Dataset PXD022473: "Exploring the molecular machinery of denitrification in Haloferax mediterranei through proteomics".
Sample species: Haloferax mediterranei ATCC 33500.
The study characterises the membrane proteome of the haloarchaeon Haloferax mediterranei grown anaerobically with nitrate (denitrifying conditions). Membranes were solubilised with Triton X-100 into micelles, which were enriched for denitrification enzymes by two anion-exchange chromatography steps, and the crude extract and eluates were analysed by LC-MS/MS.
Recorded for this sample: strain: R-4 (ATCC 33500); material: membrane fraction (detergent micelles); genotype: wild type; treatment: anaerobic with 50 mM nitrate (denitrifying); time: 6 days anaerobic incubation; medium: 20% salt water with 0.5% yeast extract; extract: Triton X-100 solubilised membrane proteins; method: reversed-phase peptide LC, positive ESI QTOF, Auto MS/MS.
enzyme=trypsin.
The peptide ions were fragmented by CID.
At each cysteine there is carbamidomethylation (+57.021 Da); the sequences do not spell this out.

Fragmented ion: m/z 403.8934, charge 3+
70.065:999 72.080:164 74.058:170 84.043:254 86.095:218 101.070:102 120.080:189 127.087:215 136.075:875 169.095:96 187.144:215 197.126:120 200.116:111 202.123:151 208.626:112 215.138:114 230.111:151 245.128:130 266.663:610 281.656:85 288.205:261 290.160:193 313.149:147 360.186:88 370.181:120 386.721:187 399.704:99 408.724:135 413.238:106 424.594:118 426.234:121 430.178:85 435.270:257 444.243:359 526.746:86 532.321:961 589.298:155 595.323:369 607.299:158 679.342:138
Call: LTQTYAPFLR, probability 0.99
Mods: none
Chemical formula: C57H88N14O15
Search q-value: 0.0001
Protein: ABC transporter substrate-binding protein (oppA, I3R270)
Position in protein: 190-199
Order not fixed by the main ion series: L1-T2, Q3-T4, Y5-A6, L9-R10
Assignments:
288.205,y2
435.270,y3
532.321,y4
266.663,y4^2+
215.138,b2
444.243,b4
197.126,b2-H2O
426.234,b4-H2O
589.298,b5-H2O
187.144,a2
169.095,int(AP)
230.111,int(TQ)
245.128,int(PF)
70.065,P immonium
74.058,T immonium
84.043,Q-NH3 immonium
86.095,L/I immonium
101.070,Q immonium
120.080,F immonium
136.075,Y immonium